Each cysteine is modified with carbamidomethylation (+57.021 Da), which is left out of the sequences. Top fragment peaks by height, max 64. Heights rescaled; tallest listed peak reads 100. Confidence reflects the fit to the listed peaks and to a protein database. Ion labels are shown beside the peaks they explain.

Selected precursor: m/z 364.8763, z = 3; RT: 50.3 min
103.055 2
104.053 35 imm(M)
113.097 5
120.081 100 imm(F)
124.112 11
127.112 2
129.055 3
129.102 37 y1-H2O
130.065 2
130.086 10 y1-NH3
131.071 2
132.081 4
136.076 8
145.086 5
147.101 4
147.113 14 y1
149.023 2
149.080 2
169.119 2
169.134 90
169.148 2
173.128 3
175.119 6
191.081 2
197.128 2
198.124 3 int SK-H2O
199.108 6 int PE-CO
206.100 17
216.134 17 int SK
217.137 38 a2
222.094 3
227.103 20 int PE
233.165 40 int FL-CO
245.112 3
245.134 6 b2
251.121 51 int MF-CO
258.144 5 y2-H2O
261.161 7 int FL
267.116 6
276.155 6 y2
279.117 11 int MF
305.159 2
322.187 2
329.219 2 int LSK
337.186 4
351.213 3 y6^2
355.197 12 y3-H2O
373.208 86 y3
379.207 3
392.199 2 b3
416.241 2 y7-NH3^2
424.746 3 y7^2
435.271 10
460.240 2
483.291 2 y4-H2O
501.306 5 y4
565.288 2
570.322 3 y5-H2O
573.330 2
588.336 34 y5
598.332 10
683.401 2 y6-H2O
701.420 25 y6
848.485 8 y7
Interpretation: LMFLSKPEK
Posterior probability: 99%
Chemical formula: C51H85N11O13S; Calculated monoisotopic mass: 1091.6049 Da; Share of listed intensity explained: 73%; Protein's organism: Chlamydomonas reinhardtii; Measured neutral mass: 1091.607 Da; Residues the ladder does not order: L1-M2

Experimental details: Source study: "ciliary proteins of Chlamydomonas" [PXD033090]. Sample organism: Chlamydomonas reinhardtii. Conditions of this sample: strain: 21gr (CC-1690, mt+); genotype: wild type; material: cilia. Digestion was done with trypsin. The peptide ions were fragmented by HCD; the mass spectrometer was Q Exactive HF.